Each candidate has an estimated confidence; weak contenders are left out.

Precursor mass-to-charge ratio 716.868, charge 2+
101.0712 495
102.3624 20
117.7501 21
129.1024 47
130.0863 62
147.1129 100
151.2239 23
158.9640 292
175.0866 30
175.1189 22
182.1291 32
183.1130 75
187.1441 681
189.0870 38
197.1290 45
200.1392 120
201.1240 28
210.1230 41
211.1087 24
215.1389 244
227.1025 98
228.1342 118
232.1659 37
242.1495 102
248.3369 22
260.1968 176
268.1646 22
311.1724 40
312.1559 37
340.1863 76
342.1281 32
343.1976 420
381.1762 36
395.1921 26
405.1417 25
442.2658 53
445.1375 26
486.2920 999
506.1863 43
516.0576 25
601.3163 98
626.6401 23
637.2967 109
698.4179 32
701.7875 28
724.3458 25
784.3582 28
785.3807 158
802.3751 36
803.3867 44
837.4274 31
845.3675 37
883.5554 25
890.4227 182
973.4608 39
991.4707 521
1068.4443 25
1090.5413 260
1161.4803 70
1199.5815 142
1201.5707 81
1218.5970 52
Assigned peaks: y1+ 147.1129, y2+ 260.1968, y4+ 486.2920, y5+ 601.3163, y6+ 803.3867, y7+ 890.4227, y8+ 991.4707, y9+ 1090.5413, y10+ 1218.5970, b2+ 215.1389, b3+ 343.1976, b4+ 442.2658, y1-H2O+ 129.1024, y1-NH3+ 130.0863, y6-H2O+ 785.3807, y8-H2O+ 973.4608, y10-NH3+ 1201.5707, b2-H2O+ 197.1290, a2+ 187.1441, internal-VT-H2O 183.1130, internal-TS 189.0870, internal-QV-CO 200.1392, internal-VT 201.1240, internal-PE 227.1025, internal-QV 228.1342, internal-LQ 242.1495, internal-PEI 340.1863, internal-DPE 342.1281, internal-SW[Oxidation]D 405.1417, internal-TSW[Oxidation]D 506.1863, imm(Q) 101.0712
Match: TLQVTSW[Oxidation]DPEIK (90%)
Mods: oxidation on W7 | Matched intensity: 80% | Cleavages seen: 9 of 11 | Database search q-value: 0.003 | Protein match: Putative Surface associated S-layer protein (NCAV_0187, A0A2K5AP30) | Protein positions: 995-1006 | Taxon: Candidatus Nitrosocaldus | Precursor neutral mass: 1431.721 Da | Order not fixed by the main ion series: T1-L2, P9-E10

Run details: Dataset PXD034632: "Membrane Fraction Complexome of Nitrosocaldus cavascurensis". Origin (species): Candidatus Nitrosocaldus cavascurensis. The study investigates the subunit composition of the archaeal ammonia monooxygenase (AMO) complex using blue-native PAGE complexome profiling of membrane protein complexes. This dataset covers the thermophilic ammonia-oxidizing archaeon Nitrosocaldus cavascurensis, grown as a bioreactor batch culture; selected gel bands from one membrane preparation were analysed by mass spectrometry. Experimental condition: material: cell membrane fraction; medium: freshwater medium with 1 mM ammonium chloride and 1 mM pyruvate; setting: bioreactor batch culture at 68 °C, pH 7.0; extract: n-dodecyl-beta-D-maltoside solubilized membrane proteins, blue-native PAGE gel bands. The protease here was trypsin. Spectra from Q Exactive HF. Peaks come from MaxQuant's processed lists, in which most multiply charged fragments are given as 1+.